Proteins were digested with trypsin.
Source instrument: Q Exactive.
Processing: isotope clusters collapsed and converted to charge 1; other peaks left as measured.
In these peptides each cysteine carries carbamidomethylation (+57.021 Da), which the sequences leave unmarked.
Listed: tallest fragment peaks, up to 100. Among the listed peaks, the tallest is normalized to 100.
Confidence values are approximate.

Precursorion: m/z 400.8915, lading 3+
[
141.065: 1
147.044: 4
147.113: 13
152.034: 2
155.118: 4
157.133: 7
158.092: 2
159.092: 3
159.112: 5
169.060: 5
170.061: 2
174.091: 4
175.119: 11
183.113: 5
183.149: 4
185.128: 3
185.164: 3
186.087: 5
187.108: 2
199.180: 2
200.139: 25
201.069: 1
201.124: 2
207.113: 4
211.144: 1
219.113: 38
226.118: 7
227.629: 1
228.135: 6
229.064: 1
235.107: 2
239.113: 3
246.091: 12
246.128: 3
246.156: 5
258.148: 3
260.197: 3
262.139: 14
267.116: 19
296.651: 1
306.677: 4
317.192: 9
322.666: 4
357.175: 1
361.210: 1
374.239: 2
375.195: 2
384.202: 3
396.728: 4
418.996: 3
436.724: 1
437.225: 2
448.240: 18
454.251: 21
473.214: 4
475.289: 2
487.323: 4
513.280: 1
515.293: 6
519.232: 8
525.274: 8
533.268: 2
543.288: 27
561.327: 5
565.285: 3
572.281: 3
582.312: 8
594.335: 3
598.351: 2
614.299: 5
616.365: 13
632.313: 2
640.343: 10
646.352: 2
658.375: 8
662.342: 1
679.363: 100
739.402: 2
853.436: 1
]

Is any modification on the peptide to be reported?
Negative.

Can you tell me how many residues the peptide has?
11 amino acid residues.

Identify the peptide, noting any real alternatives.
LREGSPLSVDK, probability 99%

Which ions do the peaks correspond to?
y(1) = 147.113 | y(2) = 262.139 | y(3) = 361.210 | y(4) = 448.240 | y(5) = 561.327 | y(6) = 658.375 | b(5) = 543.288 | b(6) = 640.343 | b(5)-H2O = 525.274 | a(5) = 515.293

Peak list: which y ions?
y1, y2, y3, y4, y5 and y6.

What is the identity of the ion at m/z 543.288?
m/z 543.288 = b(5); the first 5 residues (LREGS), charge 1+.

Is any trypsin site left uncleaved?
1 left uncut: after R2.